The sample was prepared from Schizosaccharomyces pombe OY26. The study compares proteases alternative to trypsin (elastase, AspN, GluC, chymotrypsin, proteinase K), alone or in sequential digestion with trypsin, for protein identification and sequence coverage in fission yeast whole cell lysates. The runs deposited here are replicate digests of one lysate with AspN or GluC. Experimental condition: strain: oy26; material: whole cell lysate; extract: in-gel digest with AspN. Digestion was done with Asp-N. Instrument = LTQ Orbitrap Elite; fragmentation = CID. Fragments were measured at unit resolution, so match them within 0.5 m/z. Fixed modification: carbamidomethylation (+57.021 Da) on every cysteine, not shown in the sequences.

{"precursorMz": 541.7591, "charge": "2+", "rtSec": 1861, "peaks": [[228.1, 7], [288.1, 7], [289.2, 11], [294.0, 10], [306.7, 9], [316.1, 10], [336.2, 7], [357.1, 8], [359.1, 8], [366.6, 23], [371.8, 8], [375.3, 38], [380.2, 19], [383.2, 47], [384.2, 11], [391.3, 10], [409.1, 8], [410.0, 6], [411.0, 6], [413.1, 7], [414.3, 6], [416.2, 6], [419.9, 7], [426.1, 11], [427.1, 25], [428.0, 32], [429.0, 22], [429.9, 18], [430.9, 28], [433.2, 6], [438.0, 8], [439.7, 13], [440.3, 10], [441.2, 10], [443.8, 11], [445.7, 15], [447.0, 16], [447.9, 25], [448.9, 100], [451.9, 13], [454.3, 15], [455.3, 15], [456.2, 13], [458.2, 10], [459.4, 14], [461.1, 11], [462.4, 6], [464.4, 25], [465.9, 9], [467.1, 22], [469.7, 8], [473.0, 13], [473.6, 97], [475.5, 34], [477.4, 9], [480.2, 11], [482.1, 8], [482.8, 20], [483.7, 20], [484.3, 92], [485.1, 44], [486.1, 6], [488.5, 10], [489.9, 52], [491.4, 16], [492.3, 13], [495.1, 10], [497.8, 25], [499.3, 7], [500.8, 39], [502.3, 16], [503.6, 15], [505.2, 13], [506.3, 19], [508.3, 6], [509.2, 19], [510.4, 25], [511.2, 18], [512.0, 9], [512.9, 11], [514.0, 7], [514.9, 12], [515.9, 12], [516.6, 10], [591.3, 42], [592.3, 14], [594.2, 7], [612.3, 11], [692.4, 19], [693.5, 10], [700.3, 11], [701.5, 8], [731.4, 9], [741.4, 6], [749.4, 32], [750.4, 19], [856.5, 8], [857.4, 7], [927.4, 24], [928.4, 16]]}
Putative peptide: DAFGTAHRAH
Probability correct: 99%
Competing matches: nothing close
PTMs: none
Precursor mass error: -1.6 ppm
Matched intensity: 30%
Protein match: Phosphoglycerate kinase (pgk1, O60101)
Neutral mass: 1081.504 Da
Ions assigned: b3-H2O = 316.1; y7++ = 375.3; y3 = 383.2; y3 13C = 384.2; b4 = 391.3; y8++ = 448.9; y9++ = 484.3; y4-H2O = 502.3; y5 = 591.3; y5 13C = 592.3; y6 = 692.4; y6 13C = 693.5; b7 = 700.3; y7-H2O = 731.4; y7 = 749.4; y7 13C = 750.4; b8 = 856.5; b9 = 927.4; b9 13C = 928.4